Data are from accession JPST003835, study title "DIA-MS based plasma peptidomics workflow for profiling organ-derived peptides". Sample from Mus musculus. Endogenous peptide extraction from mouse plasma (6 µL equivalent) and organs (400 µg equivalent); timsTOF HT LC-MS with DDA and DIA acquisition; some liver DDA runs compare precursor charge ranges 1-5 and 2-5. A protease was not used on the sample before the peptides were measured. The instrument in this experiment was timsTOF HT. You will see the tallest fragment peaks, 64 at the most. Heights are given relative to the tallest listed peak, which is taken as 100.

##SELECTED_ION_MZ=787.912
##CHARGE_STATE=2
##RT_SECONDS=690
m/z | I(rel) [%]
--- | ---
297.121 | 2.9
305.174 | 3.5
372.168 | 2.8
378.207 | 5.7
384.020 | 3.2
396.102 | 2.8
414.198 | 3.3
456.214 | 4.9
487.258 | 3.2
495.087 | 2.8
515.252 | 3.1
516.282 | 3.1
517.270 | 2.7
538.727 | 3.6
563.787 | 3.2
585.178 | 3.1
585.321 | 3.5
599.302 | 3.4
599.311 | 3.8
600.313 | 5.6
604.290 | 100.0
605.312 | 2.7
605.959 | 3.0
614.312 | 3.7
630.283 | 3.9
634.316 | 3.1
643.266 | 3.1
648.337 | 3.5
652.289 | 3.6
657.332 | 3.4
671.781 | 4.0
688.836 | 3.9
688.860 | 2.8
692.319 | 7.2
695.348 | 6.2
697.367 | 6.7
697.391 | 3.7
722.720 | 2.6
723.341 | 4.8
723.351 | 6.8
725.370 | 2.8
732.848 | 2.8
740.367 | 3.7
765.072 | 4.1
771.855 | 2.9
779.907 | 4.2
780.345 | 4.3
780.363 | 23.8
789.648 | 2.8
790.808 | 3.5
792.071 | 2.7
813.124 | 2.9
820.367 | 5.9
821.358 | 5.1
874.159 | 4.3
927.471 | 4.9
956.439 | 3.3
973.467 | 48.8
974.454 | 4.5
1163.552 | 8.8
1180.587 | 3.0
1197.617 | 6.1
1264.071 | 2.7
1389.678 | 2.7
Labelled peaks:
ion	m/z
b3-18	305.174
y3	378.207
b11(2+)	563.787
b12(2+)	599.311
y7	634.316
b14-17(2+)	688.860
y13(2+)	695.348
b14(2+)	697.367
b12-17	1180.587
b12	1197.617
y13	1389.678
Putative peptide: KGHYAERVGAGAPVY
Confidence in the match: 90%
PTMs: none
Calculated monoisotopic mass: 1573.8001 Da
Explained intensity: 11%
Bonds covered: 5 of 14
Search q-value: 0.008
Neutral mass: 1573.809 Da
Order not fixed by the main ion series: K1-G2, H3-V8, G9-G11, P13-V14